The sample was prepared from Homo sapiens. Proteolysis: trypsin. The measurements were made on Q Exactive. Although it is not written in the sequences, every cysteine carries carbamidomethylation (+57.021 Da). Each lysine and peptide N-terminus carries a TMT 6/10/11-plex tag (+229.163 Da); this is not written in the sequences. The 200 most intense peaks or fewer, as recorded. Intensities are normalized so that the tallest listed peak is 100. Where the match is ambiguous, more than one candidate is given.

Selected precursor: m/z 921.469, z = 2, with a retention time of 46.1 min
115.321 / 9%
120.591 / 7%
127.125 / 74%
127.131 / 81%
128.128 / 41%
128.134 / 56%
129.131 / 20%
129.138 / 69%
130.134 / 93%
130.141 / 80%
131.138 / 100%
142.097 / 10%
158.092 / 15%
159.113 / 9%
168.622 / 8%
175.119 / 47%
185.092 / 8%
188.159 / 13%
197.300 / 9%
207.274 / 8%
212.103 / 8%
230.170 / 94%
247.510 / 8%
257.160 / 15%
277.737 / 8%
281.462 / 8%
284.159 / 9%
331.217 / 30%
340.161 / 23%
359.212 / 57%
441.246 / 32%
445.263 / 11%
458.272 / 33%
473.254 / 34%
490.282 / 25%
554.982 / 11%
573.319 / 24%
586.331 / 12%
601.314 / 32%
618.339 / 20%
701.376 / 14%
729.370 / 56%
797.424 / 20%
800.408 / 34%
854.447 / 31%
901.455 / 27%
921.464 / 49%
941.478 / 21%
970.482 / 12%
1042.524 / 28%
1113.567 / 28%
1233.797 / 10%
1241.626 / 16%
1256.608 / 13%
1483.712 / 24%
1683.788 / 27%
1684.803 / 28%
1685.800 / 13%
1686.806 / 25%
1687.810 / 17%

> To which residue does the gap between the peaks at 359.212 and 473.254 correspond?
Difference 114.042, in line with asparagine (N) (residue mass 114.043).

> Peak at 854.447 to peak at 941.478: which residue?
gap=87.031; residue=serine (S); residue mass=87.032

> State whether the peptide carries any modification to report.
No, none.

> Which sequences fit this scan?
* ENQQATSGPNQPSVR | 0.99

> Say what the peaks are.
tag reporter at 131.138, intact tag at 230.170, tag reporter at 130.134, tag reporter at 127.131, tag reporter at 130.141, tag reporter at 127.125, tag reporter at 129.138, b_1+ at 359.212, b_4+ at 729.370, tag reporter at 128.134, p++ at 921.464, y_1+ at 175.119, tag reporter at 128.128, b_5+ at 800.408, b_2+ at 473.254, y_4+ at 458.272, y_4-NH3+ at 441.246, b_3+ at 601.314, y_8+ at 854.447, a_1+ at 331.217, y_11+ at 1113.567, y_10+ at 1042.524, b_6+ at 901.455, y_14+ at 1483.712, a_3+ at 573.319, PNQ internal at 340.161, y_9+ at 941.478, tag reporter at 129.131, y_7+ at 797.424, y_12+ at 1241.626, y_2-NH3+ at 257.160, y_1-NH3+ at 158.092, a_4+ at 701.376, b_10+ at 1256.608, b_7-H2O+ at 970.482, y_5+ at 586.331, a_2+ at 445.263, PSV internal at 284.159, PN internal at 212.103, PS internal at 185.092

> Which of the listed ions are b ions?
b1, b2, b3, b4, b5, b6 and b10.